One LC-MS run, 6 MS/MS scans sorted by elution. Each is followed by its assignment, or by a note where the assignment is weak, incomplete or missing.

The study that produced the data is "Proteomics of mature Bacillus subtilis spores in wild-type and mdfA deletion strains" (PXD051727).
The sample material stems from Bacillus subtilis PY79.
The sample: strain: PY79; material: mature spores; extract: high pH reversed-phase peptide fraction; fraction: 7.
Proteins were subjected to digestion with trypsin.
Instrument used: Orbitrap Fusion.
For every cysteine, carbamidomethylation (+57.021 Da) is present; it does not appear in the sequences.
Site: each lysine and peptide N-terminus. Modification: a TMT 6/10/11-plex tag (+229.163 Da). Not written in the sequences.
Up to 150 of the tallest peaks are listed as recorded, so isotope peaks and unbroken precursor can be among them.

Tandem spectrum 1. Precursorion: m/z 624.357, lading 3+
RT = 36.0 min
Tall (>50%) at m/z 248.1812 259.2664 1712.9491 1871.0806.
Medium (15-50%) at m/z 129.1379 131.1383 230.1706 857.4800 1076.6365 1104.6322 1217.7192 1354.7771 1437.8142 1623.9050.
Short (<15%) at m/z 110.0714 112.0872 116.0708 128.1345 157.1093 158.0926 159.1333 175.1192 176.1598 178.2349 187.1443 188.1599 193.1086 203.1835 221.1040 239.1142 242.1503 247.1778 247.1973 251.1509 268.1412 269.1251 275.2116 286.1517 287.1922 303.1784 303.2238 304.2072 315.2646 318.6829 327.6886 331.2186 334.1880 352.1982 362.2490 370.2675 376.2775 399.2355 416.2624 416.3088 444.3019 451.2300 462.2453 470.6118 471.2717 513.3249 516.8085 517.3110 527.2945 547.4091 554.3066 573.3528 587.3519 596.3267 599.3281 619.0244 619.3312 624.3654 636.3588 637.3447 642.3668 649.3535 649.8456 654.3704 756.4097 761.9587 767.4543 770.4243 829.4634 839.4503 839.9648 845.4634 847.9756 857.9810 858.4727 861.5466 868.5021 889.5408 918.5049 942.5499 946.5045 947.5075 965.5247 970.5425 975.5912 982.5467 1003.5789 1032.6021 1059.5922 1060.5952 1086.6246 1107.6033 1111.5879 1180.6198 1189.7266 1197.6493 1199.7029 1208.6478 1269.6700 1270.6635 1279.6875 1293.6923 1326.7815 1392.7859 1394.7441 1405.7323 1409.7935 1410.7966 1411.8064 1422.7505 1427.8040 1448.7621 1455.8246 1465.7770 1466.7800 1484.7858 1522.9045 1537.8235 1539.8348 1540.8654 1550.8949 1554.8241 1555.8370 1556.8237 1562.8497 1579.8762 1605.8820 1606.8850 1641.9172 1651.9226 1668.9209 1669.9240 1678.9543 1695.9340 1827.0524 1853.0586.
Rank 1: none found

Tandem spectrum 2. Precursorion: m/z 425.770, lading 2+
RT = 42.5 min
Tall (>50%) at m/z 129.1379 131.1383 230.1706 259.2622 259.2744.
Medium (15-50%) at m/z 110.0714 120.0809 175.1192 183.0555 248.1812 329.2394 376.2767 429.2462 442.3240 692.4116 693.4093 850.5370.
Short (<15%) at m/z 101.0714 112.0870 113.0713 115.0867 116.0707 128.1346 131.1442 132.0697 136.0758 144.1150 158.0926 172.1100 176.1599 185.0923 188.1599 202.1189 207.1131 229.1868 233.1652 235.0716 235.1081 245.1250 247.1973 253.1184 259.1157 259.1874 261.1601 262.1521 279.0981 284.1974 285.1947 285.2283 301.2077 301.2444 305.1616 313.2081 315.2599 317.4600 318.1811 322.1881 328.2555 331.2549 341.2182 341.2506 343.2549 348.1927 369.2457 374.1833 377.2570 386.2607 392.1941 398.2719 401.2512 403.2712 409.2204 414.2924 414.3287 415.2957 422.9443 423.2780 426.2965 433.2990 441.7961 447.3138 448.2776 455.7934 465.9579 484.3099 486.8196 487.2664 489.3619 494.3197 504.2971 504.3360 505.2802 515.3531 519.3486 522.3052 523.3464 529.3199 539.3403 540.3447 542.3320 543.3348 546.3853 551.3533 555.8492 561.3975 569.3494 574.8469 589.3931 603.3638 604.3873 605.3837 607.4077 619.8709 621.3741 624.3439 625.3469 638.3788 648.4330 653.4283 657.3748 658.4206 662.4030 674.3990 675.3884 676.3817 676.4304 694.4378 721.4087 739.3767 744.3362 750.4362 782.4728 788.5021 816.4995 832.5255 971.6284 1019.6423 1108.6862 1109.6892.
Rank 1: unassigned

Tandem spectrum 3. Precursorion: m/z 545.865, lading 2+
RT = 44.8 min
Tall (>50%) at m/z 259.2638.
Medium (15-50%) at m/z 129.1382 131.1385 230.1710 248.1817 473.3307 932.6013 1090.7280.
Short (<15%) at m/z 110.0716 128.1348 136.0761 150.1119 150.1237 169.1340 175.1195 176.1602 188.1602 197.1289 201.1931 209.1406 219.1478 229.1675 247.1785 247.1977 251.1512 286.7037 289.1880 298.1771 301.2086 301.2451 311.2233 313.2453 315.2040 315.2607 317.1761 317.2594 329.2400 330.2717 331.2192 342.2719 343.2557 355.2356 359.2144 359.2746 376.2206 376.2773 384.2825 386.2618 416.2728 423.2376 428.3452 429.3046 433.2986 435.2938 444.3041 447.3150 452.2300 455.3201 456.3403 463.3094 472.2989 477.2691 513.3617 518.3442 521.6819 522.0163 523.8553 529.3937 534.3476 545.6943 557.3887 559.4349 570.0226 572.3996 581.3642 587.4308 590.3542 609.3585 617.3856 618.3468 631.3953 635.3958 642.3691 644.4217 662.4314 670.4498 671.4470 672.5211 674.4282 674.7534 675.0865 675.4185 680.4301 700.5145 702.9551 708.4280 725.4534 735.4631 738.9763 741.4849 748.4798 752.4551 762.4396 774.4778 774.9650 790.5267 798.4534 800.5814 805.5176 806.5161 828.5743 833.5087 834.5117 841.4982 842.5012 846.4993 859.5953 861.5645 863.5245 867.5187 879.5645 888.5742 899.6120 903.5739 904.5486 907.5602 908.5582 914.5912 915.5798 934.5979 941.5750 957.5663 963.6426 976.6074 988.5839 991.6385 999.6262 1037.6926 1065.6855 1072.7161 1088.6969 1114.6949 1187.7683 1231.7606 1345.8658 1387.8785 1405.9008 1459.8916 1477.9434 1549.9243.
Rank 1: not identified

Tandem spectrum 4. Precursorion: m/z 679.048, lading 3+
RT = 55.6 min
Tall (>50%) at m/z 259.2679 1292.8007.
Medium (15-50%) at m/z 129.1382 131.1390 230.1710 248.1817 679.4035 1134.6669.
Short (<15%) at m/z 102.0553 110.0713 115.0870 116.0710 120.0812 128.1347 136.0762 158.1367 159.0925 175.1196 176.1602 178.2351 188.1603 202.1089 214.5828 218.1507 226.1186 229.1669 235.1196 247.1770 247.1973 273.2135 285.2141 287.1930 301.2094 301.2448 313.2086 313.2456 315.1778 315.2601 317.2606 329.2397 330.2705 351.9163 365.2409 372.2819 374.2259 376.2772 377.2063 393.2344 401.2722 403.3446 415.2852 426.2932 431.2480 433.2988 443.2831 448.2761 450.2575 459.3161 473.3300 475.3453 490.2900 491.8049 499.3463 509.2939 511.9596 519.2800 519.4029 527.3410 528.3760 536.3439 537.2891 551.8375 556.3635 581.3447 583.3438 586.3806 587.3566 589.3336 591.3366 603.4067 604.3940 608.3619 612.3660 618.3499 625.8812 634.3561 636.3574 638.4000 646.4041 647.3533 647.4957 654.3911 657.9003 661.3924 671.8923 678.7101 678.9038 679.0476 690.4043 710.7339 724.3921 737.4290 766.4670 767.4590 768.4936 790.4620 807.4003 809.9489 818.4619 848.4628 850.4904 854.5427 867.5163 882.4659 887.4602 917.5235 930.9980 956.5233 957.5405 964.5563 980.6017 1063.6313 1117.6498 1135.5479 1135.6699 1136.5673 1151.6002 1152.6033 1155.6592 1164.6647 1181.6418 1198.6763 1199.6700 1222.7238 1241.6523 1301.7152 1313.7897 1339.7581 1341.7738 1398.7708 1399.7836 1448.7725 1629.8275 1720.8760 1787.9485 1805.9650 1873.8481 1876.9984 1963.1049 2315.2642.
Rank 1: no confident match

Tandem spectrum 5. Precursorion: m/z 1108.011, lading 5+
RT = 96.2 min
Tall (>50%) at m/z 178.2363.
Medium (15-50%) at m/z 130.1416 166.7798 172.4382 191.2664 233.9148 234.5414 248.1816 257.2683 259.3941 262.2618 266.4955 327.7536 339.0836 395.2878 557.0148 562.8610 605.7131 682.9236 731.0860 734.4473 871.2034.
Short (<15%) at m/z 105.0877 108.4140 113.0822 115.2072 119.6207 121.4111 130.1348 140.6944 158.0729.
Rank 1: unassigned

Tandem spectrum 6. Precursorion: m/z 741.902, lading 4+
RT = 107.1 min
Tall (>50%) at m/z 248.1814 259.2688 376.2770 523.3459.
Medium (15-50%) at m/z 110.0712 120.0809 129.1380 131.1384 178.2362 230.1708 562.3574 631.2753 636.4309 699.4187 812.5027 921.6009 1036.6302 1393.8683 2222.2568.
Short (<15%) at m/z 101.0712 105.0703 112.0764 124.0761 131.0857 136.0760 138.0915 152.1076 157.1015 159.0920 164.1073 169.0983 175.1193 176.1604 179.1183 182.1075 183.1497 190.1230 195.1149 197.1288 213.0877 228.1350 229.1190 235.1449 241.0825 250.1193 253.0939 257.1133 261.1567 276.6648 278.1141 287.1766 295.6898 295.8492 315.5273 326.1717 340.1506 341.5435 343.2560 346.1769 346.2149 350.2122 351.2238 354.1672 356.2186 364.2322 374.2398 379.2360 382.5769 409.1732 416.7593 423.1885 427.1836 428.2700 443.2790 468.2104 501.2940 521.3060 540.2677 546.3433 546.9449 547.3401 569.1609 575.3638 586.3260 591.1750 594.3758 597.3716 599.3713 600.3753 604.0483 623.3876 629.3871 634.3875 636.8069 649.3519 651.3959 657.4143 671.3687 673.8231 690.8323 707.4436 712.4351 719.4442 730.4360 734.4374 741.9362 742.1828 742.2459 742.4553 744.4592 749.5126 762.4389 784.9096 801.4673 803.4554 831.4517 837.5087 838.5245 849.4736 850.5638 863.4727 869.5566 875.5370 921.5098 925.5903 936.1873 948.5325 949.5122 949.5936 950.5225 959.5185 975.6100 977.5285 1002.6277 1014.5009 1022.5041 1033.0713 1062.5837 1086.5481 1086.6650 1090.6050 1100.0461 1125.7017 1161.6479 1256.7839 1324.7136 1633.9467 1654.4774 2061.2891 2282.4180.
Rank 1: no confident match